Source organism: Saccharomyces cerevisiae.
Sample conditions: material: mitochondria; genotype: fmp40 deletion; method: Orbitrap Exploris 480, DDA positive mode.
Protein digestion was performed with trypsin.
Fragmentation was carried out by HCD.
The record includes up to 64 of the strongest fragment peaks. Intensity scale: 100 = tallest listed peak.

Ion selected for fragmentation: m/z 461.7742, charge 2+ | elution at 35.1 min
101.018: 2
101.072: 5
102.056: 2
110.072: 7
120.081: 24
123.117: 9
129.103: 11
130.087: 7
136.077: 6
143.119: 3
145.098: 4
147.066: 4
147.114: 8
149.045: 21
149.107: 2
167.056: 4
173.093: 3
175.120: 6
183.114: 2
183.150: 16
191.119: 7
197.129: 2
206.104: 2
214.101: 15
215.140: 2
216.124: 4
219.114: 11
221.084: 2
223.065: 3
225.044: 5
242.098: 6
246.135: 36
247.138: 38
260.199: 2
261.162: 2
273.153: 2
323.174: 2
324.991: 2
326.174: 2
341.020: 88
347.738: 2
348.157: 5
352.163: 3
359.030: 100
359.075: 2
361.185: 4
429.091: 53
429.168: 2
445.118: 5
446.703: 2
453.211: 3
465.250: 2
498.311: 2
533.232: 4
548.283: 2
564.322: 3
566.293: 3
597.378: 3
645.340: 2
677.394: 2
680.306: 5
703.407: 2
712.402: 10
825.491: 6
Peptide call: PIDVHTLK
Match confidence: 85%
PTMs: none
Calculated mass: 921.5284 Da
Bonds covered: 6 of 7
Precursor neutral mass: 921.534 Da
Specificity: one end was not made by the enzyme
Fragment matches:
- imm(H), 110.072
- y1-H2O, 129.103
- y1-NH3, 130.087
- y1, 147.114
- a2, 183.150
- y2, 260.199
- b6-H2O^2+, 323.174
- b3, 326.174
- y4, 498.311
- y5, 597.378
- b6-H2O, 645.340
- y6, 712.402
- y7, 825.491